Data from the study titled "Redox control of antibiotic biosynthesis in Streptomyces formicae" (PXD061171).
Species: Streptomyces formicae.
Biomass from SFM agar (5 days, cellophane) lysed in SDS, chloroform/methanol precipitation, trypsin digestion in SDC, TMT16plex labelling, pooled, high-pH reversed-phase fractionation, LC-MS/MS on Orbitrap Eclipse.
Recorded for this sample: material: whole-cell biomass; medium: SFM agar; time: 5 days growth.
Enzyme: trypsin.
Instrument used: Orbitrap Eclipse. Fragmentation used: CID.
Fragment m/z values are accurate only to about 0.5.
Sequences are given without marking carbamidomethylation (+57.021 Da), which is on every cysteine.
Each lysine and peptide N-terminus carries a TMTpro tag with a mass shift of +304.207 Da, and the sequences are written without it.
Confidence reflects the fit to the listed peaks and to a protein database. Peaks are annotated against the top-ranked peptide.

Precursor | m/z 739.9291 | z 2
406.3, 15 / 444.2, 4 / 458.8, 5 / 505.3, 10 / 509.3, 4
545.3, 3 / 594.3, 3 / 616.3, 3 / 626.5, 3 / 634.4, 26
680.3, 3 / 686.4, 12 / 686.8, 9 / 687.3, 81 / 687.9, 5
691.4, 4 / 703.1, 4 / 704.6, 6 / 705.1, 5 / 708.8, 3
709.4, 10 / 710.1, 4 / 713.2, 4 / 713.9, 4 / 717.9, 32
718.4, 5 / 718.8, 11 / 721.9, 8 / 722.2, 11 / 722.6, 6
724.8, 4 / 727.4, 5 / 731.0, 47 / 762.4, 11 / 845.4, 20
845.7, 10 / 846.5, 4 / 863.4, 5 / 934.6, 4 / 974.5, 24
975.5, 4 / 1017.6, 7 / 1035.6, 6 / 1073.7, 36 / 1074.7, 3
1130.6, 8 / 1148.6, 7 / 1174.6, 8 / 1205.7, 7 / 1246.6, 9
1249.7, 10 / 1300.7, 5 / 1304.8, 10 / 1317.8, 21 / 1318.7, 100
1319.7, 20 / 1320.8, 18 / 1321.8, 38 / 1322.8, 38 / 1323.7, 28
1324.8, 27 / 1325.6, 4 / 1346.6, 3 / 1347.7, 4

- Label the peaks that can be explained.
  406.3 b1
444.2 y4
505.3 b2
545.3 y5
634.4 b3
691.4 b4
731.0 p-H2O++
762.4 b5
845.4 y9
863.4 b6
934.6 b7
974.5 y10
975.5 y10 isotope
1017.6 b8-H2O
1035.6 b8
1073.7 y11
1074.7 y11 isotope
1130.6 b9-H2O
1148.6 b9
1205.7 b10
1304.8 b11

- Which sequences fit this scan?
  TVEGATATIGVR
Est. probability: 99%

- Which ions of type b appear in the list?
  b1, b2, b3, b4, b5, b6, b7, b8, b9, b10 and b11.

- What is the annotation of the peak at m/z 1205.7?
  What appears at m/z 1205.7 is b10, namely the first 10 residues (TVEGATATIG), charge 1+.

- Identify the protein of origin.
  Beta-glucosidase (KY5_2472c, A0A291Q6S7), residues 716 to 727.